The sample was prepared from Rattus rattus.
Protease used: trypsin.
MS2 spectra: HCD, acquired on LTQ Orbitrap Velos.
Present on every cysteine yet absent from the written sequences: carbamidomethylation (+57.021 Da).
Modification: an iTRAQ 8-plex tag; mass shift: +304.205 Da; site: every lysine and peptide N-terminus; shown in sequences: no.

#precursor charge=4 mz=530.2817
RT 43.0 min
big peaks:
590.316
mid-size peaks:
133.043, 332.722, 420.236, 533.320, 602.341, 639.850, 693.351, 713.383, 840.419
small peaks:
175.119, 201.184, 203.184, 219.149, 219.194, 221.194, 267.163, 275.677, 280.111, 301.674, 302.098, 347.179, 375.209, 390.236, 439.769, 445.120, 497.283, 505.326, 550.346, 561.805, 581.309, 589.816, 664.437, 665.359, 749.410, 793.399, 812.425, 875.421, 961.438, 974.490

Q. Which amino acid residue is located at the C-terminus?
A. Arginine, R.

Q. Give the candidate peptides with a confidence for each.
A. DLCFVGEDVDGKR, 99%

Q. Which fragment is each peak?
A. 133.043 imm(C(cam)) | 175.119 y1 | 302.098 int(GED) | 332.722 y3(2+) | 390.236 y4(2+) | 420.236 b1 | 439.769 y5(2+) | 497.283 y6(2+) | 505.326 a2 | 533.320 b2 | 561.805 y7(2+) | 581.309 y8-H2O(2+) | 590.316 y8(2+) | 639.850 y9(2+) | 664.437 y3 | 665.359 a3 | 693.351 b3 | 713.383 y10(2+) | 793.399 y11(2+) | 812.425 a4 | 840.419 b4

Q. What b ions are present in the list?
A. b1, b2, b3 and b4.

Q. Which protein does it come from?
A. CTP synthase 2 (Ctps2, Q5U2N0, Rattus norvegicus), residues 496 to 508.

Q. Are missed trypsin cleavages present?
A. Total missed: 1 (after K12).